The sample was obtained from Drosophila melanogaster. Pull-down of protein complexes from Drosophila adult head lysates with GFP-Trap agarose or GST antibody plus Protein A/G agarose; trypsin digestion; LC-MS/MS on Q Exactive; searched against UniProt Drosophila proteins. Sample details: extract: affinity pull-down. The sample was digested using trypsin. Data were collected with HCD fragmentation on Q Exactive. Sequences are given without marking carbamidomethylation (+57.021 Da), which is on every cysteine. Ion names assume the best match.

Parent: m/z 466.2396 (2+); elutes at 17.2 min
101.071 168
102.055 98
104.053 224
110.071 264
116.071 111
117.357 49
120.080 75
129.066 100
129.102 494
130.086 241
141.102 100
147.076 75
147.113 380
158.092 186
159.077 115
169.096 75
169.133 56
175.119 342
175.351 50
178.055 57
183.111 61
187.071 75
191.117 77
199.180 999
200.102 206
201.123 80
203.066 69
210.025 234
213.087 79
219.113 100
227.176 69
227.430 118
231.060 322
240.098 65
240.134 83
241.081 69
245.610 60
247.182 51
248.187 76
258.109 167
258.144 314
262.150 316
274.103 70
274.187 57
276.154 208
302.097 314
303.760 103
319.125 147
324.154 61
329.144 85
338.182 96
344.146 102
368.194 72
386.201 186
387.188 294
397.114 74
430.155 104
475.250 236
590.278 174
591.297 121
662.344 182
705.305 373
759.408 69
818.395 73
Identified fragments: {"101.07": "Imm-Q", "102.06": "Imm-E", "129.10": "y1-H2O", "130.09": "y1-NH3", "147.11": "y1", "199.18": "a2", "227.18": "b2", "258.14": "y2-H2O", "276.15": "y2", "302.10": "internal-DDA", "329.14": "internal-AQE", "344.15": "internal-IDD", "386.20": "y3-H2O", "387.19": "y3-NH3", "430.16": "internal-DDAQ", "475.25": "y4", "590.28": "y5", "705.31": "y6", "818.40": "y7"}
Sequence: LIDDAQEK (confident)
Modified residues: none
Error: -1.3 ppm
Intensity explained: 48%
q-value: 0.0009
Source protein: Protein purity of essence (poe, Q9VLT5)
Residues: 4409-4416
Order not shown by the fragments: A5-Q6